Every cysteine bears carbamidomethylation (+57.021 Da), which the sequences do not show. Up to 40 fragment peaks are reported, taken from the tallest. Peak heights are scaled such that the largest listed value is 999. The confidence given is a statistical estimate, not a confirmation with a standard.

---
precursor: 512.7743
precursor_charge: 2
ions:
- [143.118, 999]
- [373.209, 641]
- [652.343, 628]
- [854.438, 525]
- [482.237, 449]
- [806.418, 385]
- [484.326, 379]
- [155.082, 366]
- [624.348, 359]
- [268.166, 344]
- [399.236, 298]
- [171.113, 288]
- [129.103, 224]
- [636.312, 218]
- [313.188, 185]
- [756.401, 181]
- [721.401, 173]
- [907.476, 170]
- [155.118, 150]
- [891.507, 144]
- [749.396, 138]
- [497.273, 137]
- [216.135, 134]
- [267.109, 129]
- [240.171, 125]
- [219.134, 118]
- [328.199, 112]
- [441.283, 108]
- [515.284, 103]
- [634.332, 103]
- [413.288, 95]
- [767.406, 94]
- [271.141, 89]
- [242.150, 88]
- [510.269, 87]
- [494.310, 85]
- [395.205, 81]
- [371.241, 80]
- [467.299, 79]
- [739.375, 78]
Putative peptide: GISKEHPGLS
Assignment confidence: 0.99
Modifications: none; Chemical formula: C44H73N13O15; Mass error: -0.8 ppm; Share of listed intensity explained: 69%; Backbone bonds with an ion: 6 of 9; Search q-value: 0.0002; Protein's organism: Caenorhabditis elegans; Measured neutral mass: 1023.534 Da; Termini: one end was not made by the enzyme
Ions assigned: 143.12 = a2; 155.08 = internal-PG; 171.11 = b2; 216.14 = internal-SK; 219.13 = y2; 267.11 = internal-EH; 268.17 = internal-PGL; 373.21 = y4; 395.21 = internal-KEH; 482.24 = internal-SKEH; 497.27 = b5-H2O; 510.27 = y5; 515.28 = b5; 624.35 = a6; 634.33 = b6-H2O; 652.34 = b6; 721.40 = a7; 749.40 = b7; 767.41 = y7; 806.42 = b8; 854.44 = y8

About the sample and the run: Sample: Caenorhabditis elegans. Meiotic nuclei isolated from young adults; anti-HA immunoprecipitation of SYP-4::HA, SDS-PAGE, in-gel trypsin or chymotrypsin digestion; nanoLC C18 (HSS T3) coupled to Orbitrap Fusion Lumos, positive mode, data-dependent MS/MS; Mascot search with phospho (STY). Sample conditions: strain: syp-4::ha(ie29); gfp::cosa-1(meIs8); genotype: HA-tagged SYP-4, GFP-tagged COSA-1; material: meiotic nuclei from germline; time: young adult (48 hours after L1); medium: peptone-enriched nematode growth medium with E. coli OP50; treatment: bait: anti-HA antibody (SYP-4::HA); extract: anti-HA immunoprecipitation, in-gel digestion. The digesting enzyme was chymotrypsin.